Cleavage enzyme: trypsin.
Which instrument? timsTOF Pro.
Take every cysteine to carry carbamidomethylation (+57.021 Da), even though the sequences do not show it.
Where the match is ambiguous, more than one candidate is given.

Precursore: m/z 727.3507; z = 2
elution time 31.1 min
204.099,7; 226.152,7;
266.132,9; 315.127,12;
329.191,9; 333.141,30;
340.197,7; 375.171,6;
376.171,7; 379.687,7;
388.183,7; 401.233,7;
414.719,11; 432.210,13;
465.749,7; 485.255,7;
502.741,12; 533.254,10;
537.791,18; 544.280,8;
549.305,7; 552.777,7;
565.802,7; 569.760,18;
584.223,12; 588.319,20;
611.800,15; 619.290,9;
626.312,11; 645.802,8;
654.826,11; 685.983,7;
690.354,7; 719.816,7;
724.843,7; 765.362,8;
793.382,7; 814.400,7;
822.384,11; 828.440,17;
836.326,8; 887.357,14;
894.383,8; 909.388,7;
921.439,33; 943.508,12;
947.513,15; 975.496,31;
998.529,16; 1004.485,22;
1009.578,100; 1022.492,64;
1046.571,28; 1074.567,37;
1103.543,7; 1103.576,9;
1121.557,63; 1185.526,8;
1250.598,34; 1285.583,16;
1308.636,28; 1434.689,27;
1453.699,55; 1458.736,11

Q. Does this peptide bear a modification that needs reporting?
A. No, there is none to report.

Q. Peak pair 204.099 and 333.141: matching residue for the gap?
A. Gap of 129.042 observed, consistent with residue mass 129.043 for glutamate (E).

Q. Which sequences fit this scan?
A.
1. KPYNDFGVTVEGQ, very high, 99%

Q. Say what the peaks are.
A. y(2) at 204.10 | b(2) at 226.15 | y(3)-H2O at 315.13 | y(3) at 333.14 | y(4) at 432.21 | b(4)-H2O at 485.26 | b(9)-H2O++ at 502.74 | y(5) at 533.25 | b(10)-NH3++ at 552.78 | b(12)-NH3++ at 645.80 | b(6) at 765.36 | b(7) at 822.38 | b(8) at 921.44 | b(9)-H2O at 1004.49 | b(9) at 1022.49 | b(10)-H2O at 1103.54 | b(10) at 1121.56 | b(11) at 1250.60 | precursor at 1453.70

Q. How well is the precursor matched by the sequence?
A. Calculated m/z: 727.3515; error: -1.1 ppm.

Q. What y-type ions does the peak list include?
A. y2, y3, y4 and y5.